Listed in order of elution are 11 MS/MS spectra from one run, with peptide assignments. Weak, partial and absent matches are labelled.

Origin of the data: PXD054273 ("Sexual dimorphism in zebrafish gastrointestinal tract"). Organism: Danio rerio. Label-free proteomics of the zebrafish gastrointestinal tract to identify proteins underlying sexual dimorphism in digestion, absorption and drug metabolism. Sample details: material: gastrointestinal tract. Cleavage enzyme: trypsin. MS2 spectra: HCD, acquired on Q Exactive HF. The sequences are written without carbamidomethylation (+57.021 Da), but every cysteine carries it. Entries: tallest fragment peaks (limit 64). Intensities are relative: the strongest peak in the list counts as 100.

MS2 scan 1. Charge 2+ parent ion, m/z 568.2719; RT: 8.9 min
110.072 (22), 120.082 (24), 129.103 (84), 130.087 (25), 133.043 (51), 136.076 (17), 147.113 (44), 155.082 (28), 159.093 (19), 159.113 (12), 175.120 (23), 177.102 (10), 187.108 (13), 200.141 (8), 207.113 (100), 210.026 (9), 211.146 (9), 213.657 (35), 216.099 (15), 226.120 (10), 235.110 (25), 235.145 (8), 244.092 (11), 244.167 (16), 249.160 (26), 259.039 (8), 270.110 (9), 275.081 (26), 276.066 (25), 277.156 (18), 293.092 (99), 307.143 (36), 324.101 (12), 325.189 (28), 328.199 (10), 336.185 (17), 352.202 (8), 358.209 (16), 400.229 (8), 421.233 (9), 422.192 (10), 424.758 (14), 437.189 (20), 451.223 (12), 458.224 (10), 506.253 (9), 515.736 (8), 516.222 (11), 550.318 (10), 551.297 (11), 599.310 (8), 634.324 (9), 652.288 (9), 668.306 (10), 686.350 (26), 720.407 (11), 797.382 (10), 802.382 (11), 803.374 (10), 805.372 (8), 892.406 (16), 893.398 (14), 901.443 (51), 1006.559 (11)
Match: SFSQSSHLDK (confidence 0.65); alternatively other (confidence 0.35)
Fragment matches:
147.113  y(1) +K
599.310  y(5)
686.350  y(6) +S
901.443  y(8) +SQ
451.223  y(8)++
235.110  b(2) +SF
129.103  y(1)-H2O
130.087  y(1)-NH3
797.382  y(7)-NH3
207.113  a(2)
110.072  imm(H)
120.082  imm(F)

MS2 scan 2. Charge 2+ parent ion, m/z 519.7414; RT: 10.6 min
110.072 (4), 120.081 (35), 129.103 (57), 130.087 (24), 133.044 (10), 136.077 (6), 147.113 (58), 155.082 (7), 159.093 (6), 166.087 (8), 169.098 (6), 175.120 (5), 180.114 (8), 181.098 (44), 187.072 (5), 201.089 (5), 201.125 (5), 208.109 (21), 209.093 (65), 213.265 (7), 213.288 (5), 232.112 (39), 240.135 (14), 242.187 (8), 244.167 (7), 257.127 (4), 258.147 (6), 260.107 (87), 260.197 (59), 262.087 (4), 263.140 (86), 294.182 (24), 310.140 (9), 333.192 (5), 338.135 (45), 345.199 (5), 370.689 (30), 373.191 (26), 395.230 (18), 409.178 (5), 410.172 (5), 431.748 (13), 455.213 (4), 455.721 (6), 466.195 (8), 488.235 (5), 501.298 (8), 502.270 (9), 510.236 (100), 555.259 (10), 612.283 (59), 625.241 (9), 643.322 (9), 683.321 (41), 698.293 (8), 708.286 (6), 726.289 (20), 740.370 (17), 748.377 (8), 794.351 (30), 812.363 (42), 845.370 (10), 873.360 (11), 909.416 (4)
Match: unassigned

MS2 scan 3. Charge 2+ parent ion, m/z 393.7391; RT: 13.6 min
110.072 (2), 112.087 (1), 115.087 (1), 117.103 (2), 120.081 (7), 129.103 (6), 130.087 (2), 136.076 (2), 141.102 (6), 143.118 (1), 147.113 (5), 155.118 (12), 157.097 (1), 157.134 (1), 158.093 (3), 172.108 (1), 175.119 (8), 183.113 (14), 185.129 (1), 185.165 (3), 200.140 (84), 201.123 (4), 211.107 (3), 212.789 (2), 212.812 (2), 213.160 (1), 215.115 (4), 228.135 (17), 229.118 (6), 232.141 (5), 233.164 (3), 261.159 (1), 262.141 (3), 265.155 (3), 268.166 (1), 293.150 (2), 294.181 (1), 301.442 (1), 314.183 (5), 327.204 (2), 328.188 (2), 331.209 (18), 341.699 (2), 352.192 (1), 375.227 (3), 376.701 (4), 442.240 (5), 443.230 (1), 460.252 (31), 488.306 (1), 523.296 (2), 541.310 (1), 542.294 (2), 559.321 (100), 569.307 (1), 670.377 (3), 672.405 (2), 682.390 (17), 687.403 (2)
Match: VQALLDK (confidence 0.90)
Cleavages seen: 6 of 6
Fragment matches:
147.113  y(1) +K
262.141  y(2) +D
375.227  y(3) +L
488.306  y(4) +L
687.403  y(6) +QA
228.135  b(2) +VQ
129.103  y(1)-H2O
130.087  y(1)-NH3
670.377  y(6)-NH3
211.107  b(2)-NH3
200.140  a(2)

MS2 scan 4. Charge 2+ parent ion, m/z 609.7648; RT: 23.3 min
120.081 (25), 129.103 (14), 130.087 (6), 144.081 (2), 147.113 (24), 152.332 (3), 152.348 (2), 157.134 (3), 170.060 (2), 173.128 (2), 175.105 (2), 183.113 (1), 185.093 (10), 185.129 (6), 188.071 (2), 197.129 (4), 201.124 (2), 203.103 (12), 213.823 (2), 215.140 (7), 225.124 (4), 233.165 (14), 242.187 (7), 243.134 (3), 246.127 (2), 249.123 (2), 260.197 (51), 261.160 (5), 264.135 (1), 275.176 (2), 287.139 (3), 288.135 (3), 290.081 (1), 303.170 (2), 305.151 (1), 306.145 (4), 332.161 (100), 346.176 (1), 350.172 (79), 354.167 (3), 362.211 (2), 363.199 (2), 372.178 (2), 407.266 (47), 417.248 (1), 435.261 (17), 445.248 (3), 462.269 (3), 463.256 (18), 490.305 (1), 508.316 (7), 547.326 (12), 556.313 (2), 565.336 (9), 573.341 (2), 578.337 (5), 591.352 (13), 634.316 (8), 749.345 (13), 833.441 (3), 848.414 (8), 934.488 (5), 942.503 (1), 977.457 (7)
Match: unidentified
Seems to contain ions of: ELEVDGDVTSR, charge 2, m/z 610.29; its peaks: b(2) 243.134, y(3) 363.199, b(3) 372.178, y(4) 462.269, y(6) 634.316, y(7) 749.345, y(8) 848.414, y(9) 977.457

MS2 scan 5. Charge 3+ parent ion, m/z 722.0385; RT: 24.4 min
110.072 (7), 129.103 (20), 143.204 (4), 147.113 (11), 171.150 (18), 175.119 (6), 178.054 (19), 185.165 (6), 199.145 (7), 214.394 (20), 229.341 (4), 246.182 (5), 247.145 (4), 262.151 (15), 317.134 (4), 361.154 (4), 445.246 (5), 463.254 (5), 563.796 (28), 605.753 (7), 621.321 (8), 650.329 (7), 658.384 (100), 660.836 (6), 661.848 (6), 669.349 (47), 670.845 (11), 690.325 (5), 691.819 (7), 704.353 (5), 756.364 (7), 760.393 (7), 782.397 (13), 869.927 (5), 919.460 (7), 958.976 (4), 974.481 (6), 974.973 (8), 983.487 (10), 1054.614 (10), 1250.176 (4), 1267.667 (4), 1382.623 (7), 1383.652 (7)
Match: VVQVDIKPCSQQPCQLHK (confidence 0.90)
Cleavages seen: 7 of 17
Protein: NPC intracellular cholesterol transporter 2 (npc2.2, B3DFW4)
Protein positions: 34-51
Fragment matches:
147.113  y(1) +K
782.397  y(6)
1382.623  y(11)
691.819  y(11)++
869.927  y(14)++ +DIK
919.460  y(15)++ +V
983.487  y(16)++ +Q
199.145  b(2) +VV
563.796  b(10)++
129.103  y(1)-H2O
974.481  y(16)-H2O++
974.973  y(16)-NH3++
171.150  a(2)
110.072  imm(H)

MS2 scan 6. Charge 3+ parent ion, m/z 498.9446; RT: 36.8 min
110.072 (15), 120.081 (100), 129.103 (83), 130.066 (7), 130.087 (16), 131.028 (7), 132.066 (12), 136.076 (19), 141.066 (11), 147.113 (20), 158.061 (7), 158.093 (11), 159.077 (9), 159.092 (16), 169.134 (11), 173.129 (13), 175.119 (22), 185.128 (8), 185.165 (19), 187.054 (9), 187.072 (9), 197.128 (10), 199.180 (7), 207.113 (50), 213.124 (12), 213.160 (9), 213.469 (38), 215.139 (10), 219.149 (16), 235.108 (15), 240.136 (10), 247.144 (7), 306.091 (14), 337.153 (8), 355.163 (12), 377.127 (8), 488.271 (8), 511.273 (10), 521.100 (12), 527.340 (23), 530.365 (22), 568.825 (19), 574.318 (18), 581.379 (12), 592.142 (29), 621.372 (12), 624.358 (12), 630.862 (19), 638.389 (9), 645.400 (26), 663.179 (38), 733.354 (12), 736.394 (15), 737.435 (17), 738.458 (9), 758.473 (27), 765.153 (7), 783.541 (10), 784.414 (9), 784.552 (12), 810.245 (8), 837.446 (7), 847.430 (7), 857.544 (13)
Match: SFLTATHLIAHQR (confidence 0.90)
Cleavages seen: 7 of 12
Protein: Uncharacterized protein isoform X1 (zgc:174890, A0AC58JFM7)
Protein positions: 892-904
Fragment matches:
175.119  y(1) +R
511.273  y(4) +AHQ
624.358  y(5) +I
737.435  y(6) +L
488.271  y(8)++ +TH
574.318  y(10)++ +TA
630.862  y(11)++ +L
235.108  b(2) +SF
158.093  y(1)-NH3
207.113  a(2)
110.072  imm(H)
120.081  imm(F)

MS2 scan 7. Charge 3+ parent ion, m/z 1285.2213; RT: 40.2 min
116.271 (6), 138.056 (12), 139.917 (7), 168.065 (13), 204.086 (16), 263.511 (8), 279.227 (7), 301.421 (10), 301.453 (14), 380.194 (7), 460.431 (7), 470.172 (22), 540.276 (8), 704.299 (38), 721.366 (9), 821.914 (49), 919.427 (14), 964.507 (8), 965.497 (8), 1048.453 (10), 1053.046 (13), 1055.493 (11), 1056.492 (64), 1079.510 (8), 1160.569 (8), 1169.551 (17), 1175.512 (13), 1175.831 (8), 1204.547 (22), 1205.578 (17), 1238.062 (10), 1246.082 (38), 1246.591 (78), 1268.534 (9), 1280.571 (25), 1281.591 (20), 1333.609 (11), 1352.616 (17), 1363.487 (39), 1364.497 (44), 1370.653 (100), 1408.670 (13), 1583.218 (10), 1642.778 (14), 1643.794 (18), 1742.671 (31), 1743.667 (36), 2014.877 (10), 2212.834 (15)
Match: TDDDEDATCKPDPGPQPPCDPVLEGEVSKPENCGK (confidence 0.60); alternatively other (confidence 0.40)
Fragment matches:
704.299  y(6)
919.427  y(8) +SK
1204.547  y(11) +GEV
1333.609  y(12) +E
821.914  y(15)++ +PVL
1056.492  y(19)++
1246.082  y(23)++
1363.487  b(12)
1742.671  b(16)
380.194  int(PGPQ)
1246.591  y(23)++ M+1
1364.497  b(12) M+1
1743.667  b(16) M+1

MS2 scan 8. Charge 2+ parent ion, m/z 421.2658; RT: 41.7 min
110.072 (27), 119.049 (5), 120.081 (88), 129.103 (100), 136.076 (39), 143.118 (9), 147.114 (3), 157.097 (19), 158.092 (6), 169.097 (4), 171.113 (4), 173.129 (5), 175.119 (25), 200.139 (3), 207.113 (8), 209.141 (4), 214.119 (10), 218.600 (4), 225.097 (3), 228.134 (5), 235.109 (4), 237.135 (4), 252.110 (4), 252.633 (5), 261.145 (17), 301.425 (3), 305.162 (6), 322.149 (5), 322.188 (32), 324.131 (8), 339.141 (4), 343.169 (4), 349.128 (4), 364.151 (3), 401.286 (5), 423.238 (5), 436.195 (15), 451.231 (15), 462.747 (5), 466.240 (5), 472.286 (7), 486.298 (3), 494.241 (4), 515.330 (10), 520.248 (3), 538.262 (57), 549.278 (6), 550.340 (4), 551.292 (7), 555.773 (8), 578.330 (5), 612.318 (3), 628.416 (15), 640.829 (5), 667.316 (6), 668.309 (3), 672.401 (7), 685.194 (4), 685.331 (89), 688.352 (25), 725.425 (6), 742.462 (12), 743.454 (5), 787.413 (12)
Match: VNLNILR (confidence 0.85); alternatively other (confidence 0.15)
Cleavages seen: 5 of 6
Protein: Vacuolar protein sorting-associated protein 33A (vps33a, A0A0R4ID82)
Protein positions: 10-16
Fragment matches:
175.119  y(1) +R
401.286  y(3) +IL
515.330  y(4) +N
628.416  y(5) +L
742.462  y(6) +N
214.119  b(2) +VN
158.092  y(1)-NH3
725.425  y(6)-NH3
423.238  b(4)-H2O

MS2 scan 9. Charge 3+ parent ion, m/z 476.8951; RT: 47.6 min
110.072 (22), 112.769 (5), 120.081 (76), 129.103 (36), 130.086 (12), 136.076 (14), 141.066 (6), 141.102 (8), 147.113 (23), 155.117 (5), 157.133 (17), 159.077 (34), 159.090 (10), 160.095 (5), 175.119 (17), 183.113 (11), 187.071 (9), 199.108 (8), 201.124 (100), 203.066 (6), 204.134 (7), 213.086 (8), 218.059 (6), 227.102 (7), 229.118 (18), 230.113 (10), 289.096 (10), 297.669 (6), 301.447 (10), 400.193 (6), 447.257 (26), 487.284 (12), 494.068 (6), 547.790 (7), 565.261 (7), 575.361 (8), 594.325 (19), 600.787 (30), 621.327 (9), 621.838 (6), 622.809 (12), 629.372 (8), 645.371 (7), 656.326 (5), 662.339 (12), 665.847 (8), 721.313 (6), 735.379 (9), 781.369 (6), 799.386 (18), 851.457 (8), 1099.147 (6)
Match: DLAGCIHGLANCK (confidence 0.85); alternatively other (confidence 0.15)
Cleavages seen: 5 of 12
Protein: Isocitrate dehydrogenase [NADP] (idh2, Q7ZUP6)
Protein positions: 412-424
Fragment matches:
147.113  y(1) +K
662.339  y(6)
799.386  y(7) +H
400.193  y(7)++
565.261  y(10)++ +GCI
600.787  y(11)++ +A
229.118  b(2) +DL
129.103  y(1)-H2O
130.086  y(1)-NH3
201.124  a(2)
289.096  int(AGC)
110.072  imm(H)

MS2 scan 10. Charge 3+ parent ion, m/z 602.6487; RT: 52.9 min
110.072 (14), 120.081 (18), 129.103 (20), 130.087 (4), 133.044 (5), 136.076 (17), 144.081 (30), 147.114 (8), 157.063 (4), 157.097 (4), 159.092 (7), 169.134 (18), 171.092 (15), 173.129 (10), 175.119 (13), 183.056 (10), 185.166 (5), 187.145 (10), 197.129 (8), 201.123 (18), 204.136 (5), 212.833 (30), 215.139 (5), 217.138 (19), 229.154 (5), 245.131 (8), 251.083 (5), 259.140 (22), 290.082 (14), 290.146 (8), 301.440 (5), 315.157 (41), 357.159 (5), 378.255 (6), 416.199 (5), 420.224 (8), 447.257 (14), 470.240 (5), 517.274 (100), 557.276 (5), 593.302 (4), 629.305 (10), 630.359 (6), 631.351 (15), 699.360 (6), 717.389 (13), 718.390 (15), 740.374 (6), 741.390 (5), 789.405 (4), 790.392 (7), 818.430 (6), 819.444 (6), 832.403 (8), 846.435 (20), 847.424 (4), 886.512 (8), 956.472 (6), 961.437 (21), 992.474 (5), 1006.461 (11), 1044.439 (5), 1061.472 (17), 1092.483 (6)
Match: unidentified

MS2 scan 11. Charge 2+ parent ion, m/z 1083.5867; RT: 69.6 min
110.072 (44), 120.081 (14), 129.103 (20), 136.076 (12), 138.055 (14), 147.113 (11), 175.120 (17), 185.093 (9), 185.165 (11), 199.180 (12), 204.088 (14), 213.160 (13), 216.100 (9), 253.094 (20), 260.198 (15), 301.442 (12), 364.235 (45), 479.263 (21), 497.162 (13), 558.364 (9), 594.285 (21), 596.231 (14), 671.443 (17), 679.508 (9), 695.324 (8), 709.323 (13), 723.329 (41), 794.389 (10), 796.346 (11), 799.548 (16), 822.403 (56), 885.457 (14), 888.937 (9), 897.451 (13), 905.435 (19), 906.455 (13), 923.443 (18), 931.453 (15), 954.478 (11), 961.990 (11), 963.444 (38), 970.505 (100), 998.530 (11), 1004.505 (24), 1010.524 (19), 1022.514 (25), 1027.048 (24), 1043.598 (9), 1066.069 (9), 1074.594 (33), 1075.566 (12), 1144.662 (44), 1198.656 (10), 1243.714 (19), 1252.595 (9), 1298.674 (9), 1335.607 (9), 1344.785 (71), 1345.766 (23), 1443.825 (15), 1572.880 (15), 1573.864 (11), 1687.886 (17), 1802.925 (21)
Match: not identified